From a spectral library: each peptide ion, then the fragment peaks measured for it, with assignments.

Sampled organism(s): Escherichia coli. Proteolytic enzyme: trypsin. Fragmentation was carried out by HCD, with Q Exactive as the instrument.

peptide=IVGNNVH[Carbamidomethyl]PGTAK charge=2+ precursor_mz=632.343
(96.29 165)
(96.30 279)
(110.07 499) [Imm-H]
(112.21 55)
(120.08 73)
(129.10 623) [y(1)-H2O]
(130.09 87) [y(1)-NH3]
(130.56 53)
(143.12 71)
(147.11 230) [y(1)]
(167.09 561)
(172.07 78) [int GN]
(175.12 171)
(185.16 999) [a(2)]
(186.12 66)
(204.13 60)
(213.16 162) [b(2)]
(218.15 109) [y(2)]
(230.15 74)
(239.86 54)
(277.05 52)
(292.14 110) [int H[Carbamidomethyl]P]
(298.54 58)
(301.13 72)
(327.17 58) [int PGTA]
(376.22 83) [y(4)]
(382.86 263)
(385.18 115) [int VGNN]
(398.24 61)
(455.26 105) [y(5)-H2O]
(462.24 123)
(473.27 658) [y(5)]
(476.84 157)
(526.26 182) [y(10)^2]
(551.27 178)
(567.29 78) [y(11)-NH3^2]
(571.27 66)
(575.80 207) [y(11)^2]
(579.26 383)
(581.03 75)
(649.33 89) [y(6)-H2O]
(667.35 159) [y(6)]
(678.33 152)
(766.42 68) [y(7)]
(791.40 79) [b(7)]
(856.43 101)
(1034.49 73) [y(10)-NH3]
(1051.52 400) [y(10)]
Confidence: highly likely

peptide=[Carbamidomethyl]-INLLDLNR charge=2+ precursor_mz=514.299
(72.08 230)
(74.06 28)
(75.06 121)
(79.02 31)
(84.04 55)
(84.08 68)
(86.10 839) [Imm-L/I]
(87.06 26) [Imm-N]
(88.04 26) [Imm-D]
(96.30 55)
(98.10 139)
(101.07 36)
(102.05 67)
(110.07 126)
(120.08 155)
(129.10 57)
(130.09 29)
(136.08 84)
(143.12 999) [a(1)]
(147.11 36)
(157.13 42)
(158.09 45) [y(1)-NH3]
(169.13 38)
(171.11 73) [b(1)]
(173.13 75)
(175.12 176) [y(1)]
(177.10 27)
(183.11 28)
(185.13 83)
(187.14 42)
(197.13 34)
(198.12 137)
(200.14 57) [int NL-CO]
(201.12 313) [int LD-CO]
(211.18 27)
(212.14 32)
(215.10 39)
(215.14 56)
(221.10 31)
(228.13 42) [int NL]
(229.12 133) [int LD]
(231.06 51)
(240.13 81)
(246.16 48)
(272.13 29) [y(2)-NH3]
(285.16 136) [b(2)]
(298.14 37)
(300.16 37)
(308.20 33)
(316.15 51)
(330.13 125)
(344.14 197)
(353.22 43)
(385.22 25) [y(3)-NH3]
(402.25 177) [y(3)]
(415.18 26)
(421.28 27)
(506.27 33)
(517.27 142) [y(4)]
(630.36 133) [y(5)]
(669.33 27)
(743.44 121) [y(6)]
(840.46 57) [y(7)-NH3]
(857.48 109) [y(7)]
Confidence: highly likely

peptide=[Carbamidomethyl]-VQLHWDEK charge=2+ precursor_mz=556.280
(84.04 28) [Imm-E-H2O]
(84.08 309) [Imm-K-NH3]
(86.10 111) [Imm-L/I]
(96.29 15)
(98.10 20)
(101.07 31) [Imm-Q]
(101.11 13) [Imm-K]
(102.05 18) [Imm-E]
(110.07 183) [Imm-H]
(120.08 50)
(129.10 999) [a(1)]
(130.09 74) [y(1)-NH3]
(136.08 42)
(143.12 114)
(147.11 85) [y(1)]
(159.09 15) [Imm-W]
(166.06 25)
(169.13 17)
(174.12 152)
(175.12 22)
(181.11 12)
(192.08 12)
(197.13 15)
(209.10 36)
(211.11 22)
(214.15 41) [int QL-CO]
(215.14 26)
(223.15 20) [int LH-CO]
(234.12 23)
(240.13 65)
(242.15 19) [int QL]
(251.15 73) [int LH]
(257.16 17) [a(2)]
(258.14 141) [y(2)-H2O]
(272.17 15)
(276.15 99) [y(2)]
(283.14 23)
(285.16 117) [b(2)]
(296.15 25) [int HW-CO]
(324.14 44) [int HW]
(361.20 11)
(362.18 34)
(379.21 26) [int QLH]
(391.18 34) [y(3)]
(398.24 32) [b(3)]
(421.16 16)
(437.23 34) [int LHW]
(439.17 49) [int HWD]
(469.72 19) [y(7)-NH3^2]
(535.30 21) [b(4)]
(552.25 32) [int LHWD]
(553.26 40)
(568.21 19) [int HWDE]
(577.26 90) [y(4)]
(663.29 29)
(681.30 16)
(714.32 70) [y(5)]
(791.38 13)
(827.40 61) [y(6)]
(836.40 22) [b(6)]
(937.45 12) [y(7)-H2O]
(938.44 28) [y(7)-NH3]
(955.46 16) [y(7)]
(1105.50 13)
Confidence: highly likely